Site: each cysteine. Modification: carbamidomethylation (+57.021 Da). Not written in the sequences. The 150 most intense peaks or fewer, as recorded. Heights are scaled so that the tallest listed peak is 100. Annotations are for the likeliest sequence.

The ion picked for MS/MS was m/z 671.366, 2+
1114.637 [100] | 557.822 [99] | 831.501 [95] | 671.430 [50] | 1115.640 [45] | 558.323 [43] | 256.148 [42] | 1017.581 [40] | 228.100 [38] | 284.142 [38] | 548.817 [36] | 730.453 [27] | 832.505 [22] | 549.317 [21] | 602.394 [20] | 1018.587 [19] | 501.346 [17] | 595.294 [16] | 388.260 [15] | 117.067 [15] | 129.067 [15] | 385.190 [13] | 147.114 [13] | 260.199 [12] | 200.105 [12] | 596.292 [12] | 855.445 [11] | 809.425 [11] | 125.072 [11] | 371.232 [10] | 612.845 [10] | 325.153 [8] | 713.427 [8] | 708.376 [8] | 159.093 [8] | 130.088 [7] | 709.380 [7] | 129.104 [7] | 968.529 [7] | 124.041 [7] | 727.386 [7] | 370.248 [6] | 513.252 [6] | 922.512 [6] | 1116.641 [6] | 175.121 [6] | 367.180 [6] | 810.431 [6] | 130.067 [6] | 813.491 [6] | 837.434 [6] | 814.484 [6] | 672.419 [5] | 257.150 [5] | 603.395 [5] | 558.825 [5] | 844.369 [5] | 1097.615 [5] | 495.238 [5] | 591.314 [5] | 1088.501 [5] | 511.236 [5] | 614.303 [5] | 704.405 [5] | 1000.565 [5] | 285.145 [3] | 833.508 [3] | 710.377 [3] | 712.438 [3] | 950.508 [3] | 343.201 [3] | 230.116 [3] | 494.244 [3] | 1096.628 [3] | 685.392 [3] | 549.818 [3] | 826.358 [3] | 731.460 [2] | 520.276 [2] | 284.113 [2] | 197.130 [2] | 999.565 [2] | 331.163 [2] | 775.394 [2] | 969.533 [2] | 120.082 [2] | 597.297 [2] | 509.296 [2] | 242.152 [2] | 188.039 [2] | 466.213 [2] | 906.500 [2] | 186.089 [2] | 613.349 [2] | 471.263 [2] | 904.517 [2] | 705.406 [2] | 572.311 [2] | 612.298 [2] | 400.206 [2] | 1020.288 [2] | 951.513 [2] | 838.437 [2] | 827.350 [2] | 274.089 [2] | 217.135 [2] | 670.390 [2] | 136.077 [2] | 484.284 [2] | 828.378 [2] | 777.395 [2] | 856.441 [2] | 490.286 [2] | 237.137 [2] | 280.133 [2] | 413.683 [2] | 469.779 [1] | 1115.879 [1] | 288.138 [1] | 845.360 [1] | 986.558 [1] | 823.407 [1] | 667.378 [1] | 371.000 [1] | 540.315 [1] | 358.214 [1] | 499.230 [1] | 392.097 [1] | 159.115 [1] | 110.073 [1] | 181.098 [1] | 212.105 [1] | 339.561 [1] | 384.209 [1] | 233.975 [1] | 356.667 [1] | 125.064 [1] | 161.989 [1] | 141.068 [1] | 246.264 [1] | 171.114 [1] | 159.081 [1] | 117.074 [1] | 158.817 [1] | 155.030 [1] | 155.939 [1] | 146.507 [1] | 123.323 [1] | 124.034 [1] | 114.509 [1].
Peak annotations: 1114.637 [y9], 557.822 [y9^2], 831.501 [y7], 1115.640 [y9 13C], 558.323 [y9^2 13C], 256.148 [internal PW-CO], 1017.581 [y8], 228.100 [b2], 284.142 [internal PW], 548.817 [y9-H2O^2], 730.453 [y6], 832.505 [y7 13C], 549.317 [y9-H2O^2 13C], 602.394 [y5], 1018.587 [y8 13C], 501.346 [y4], 388.260 [y3], 385.190 [internal PWT], 147.114 [y1], 260.199 [y2], 200.105 [a2], 371.232 [y3-NH3], 612.845 [y10-H2O^2], 325.153 [b3], 713.427 [y6-NH3], 159.093 [immonium W], 130.088 [y1-NH3], 129.104 [y1-H2O], 727.386 [internal PWTQTL], 370.248 [y3-H2O], 513.252 [internal QPWT], 1116.641 [y9 13C2], 367.180 [internal PWT-H2O], 813.491 [y7-H2O], 257.150 [internal PW-CO 13C], 603.395 [y5 13C], 558.825 [y9^2 13C2], 1097.615 [y9-NH3], 511.236 [b4], 614.303 [internal PWTQT], 1000.565 [y8-NH3], 285.145 [internal PW 13C], 833.508 [y7 13C2], 712.438 [y6-H2O], 343.201 [internal QTL], 230.116 [internal TQ], 1096.628 [y9-H2O], 549.818 [y9-H2O^2 13C2], 731.460 [y6 13C], 999.565 [y8-H2O], 331.163 [internal TQT], 509.296 [y8^2], 242.152 [internal LQ], 613.349 [y10-H2O^2 13C], 471.263 [internal QTLQ], 288.138 [internal WT], 212.105 [internal TQ-H2O]
Top hit: [Acetyl]-GQPWTQTLQLK
Conf.: 0.99
Modified residues: acetylation on the N-terminus | Taxon: Homo sapiens

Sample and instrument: The origin of the sample is Homo sapiens. The proteins had been digested by trypsin. Acquired with HCD fragmentation.